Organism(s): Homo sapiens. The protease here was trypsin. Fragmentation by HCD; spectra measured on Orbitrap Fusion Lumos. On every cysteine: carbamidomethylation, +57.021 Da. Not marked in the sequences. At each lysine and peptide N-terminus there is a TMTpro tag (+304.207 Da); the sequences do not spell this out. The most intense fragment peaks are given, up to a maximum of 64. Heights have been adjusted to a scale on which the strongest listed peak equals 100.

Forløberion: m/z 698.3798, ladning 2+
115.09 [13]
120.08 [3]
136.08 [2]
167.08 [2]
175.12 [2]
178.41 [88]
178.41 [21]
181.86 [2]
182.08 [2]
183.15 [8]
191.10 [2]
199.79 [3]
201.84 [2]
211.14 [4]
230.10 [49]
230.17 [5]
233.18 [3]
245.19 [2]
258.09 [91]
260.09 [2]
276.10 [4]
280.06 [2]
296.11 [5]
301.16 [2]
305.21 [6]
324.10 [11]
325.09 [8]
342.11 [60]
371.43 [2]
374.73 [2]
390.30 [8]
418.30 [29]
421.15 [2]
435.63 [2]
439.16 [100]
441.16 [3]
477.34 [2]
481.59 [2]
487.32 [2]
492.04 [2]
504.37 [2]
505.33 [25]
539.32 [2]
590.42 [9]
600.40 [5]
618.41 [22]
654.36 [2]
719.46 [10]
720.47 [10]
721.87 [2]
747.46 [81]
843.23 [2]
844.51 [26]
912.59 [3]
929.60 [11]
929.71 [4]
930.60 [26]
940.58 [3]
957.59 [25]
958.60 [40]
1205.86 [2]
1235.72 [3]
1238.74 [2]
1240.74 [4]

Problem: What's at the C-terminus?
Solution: Tyrosine, Y.

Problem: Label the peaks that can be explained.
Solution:
182.08  y1 +Y
342.11  y2 +C
439.16  y3 +P
418.30  b1 +L
505.33  b2 +S
618.41  b3 +L
747.46  b4 +E
844.51  b5 +P
957.59  b6 +L
324.10  y2-H2O
421.15  y3-H2O
487.32  b2-H2O
600.40  b3-H2O
390.30  a1
477.34  a2
590.42  a3
719.46  a4
929.60  a6
183.15  int. PL-CO
211.14  int. PL
230.10  int. PC-CO
258.09  int. PC
136.08  Y immonium
305.21  cleaved tag

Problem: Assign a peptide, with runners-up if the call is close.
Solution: LSLEPLPCY 99%

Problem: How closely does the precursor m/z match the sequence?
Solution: m/z calculated: 698.3793. Resulting error: +0.7 ppm.